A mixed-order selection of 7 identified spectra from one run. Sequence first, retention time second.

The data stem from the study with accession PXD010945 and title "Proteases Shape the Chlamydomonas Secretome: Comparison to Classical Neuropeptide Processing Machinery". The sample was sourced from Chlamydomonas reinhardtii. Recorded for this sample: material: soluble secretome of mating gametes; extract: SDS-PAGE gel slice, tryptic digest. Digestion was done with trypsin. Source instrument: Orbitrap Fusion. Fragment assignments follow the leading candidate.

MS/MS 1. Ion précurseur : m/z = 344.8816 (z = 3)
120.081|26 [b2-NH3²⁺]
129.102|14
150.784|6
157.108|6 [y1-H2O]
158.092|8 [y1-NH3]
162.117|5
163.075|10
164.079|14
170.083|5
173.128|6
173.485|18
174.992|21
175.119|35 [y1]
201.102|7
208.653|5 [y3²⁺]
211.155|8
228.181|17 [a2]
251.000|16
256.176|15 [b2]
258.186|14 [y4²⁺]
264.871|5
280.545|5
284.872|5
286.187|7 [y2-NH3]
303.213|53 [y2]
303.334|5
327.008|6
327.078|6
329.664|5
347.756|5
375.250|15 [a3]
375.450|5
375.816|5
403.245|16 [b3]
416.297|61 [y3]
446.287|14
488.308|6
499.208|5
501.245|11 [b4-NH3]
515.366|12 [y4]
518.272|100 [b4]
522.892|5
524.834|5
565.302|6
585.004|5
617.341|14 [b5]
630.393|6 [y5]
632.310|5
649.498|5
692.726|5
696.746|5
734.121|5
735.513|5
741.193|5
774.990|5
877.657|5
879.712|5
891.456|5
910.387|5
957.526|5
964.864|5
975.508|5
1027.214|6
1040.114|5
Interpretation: RVFDVLKR
Assignment confidence: very high, 99%
Retention time: 50.6 min

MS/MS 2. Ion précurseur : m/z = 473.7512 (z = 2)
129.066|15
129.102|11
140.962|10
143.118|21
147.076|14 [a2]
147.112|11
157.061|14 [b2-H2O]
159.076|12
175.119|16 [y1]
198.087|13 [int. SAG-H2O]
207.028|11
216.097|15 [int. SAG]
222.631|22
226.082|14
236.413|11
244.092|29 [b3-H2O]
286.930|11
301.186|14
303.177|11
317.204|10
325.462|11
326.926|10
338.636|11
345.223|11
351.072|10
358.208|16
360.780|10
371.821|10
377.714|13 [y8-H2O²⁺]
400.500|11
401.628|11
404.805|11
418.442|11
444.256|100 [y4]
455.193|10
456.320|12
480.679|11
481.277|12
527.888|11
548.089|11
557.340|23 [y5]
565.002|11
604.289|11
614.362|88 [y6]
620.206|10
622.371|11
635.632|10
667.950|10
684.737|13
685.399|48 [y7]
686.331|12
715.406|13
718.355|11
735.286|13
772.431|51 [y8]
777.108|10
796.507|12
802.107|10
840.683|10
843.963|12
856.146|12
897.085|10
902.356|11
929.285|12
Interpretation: SSSAGLPTAR
Assignment confidence: very high, 99%
Retention time: 30.7 min

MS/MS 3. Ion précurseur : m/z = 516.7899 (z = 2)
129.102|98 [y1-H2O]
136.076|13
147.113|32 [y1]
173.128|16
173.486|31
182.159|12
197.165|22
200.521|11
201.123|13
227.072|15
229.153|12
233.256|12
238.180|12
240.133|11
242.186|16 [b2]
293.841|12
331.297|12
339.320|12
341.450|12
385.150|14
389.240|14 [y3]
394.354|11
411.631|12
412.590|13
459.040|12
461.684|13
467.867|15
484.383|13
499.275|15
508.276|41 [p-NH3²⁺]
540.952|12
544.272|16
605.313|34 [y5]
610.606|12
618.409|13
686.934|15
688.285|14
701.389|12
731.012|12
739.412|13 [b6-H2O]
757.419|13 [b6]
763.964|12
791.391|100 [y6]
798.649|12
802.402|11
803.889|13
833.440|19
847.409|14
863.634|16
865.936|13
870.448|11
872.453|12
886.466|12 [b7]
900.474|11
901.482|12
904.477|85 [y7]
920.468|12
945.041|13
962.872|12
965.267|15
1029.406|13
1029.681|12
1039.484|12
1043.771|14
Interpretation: KLWSELEK
Assignment confidence: very high, 99%
Retention time: 58.5 min

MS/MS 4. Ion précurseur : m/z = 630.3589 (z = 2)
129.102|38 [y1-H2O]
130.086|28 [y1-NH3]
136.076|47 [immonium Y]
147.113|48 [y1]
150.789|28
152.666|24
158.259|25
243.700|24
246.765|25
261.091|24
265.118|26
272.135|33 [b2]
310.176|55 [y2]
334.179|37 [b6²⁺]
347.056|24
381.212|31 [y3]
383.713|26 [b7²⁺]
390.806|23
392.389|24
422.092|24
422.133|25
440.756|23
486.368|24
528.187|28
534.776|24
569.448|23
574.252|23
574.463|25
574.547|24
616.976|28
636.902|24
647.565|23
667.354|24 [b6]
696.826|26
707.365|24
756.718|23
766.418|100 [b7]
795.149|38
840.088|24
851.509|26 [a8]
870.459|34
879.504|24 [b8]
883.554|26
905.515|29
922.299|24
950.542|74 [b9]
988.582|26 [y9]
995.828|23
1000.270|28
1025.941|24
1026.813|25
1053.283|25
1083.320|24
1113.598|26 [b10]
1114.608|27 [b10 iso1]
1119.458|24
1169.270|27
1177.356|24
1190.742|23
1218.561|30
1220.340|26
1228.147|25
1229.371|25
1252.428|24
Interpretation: RDPNLAVIAYK
Assignment confidence: very high, 99%
Retention time: 63.2 min

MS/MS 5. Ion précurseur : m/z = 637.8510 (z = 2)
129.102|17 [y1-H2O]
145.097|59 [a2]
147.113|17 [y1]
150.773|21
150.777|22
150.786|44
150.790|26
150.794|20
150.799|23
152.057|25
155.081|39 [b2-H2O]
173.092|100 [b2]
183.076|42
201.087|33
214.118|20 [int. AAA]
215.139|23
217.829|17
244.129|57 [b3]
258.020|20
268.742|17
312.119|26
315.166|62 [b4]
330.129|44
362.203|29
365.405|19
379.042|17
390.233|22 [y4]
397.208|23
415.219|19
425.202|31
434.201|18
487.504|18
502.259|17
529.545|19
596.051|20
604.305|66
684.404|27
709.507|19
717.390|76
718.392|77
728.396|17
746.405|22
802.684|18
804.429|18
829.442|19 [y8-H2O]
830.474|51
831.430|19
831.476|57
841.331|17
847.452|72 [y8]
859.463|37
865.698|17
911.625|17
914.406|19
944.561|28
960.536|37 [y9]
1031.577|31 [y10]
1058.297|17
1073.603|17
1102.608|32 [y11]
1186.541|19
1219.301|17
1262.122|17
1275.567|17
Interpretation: TAAALQSELAATK
Assignment confidence: very high, 99%
Retention time: 59.2 min

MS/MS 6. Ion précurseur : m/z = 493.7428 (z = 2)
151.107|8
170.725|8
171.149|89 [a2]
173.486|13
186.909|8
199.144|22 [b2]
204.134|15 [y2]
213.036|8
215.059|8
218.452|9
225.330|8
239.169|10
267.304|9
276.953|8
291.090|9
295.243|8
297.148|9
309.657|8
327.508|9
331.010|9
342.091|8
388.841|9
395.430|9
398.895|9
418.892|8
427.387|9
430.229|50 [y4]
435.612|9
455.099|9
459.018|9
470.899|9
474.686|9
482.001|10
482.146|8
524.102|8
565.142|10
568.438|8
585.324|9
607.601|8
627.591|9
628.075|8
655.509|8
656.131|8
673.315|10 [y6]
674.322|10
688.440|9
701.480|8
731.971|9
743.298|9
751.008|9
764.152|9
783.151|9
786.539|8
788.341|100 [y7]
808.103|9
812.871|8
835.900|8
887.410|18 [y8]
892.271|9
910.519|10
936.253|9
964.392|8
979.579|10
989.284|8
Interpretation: VVDQDPEGK
Assignment confidence: very high, 99%
Retention time: 15.7 min

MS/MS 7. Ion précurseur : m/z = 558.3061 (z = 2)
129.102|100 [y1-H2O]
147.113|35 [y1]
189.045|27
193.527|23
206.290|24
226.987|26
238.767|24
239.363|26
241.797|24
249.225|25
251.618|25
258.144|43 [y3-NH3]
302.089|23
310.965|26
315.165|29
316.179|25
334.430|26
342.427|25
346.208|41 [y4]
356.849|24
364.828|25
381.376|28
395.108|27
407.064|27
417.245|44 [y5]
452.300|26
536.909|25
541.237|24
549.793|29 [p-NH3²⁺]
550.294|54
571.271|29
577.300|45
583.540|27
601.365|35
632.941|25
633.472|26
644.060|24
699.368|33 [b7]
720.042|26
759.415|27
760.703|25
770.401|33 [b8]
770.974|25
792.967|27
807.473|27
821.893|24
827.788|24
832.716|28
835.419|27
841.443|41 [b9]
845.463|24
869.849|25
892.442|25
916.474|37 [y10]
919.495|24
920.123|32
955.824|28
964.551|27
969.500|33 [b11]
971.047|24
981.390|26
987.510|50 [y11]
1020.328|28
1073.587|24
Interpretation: KAIEDAAAAGAK
Assignment confidence: very high, 99%
Retention time: 22.3 min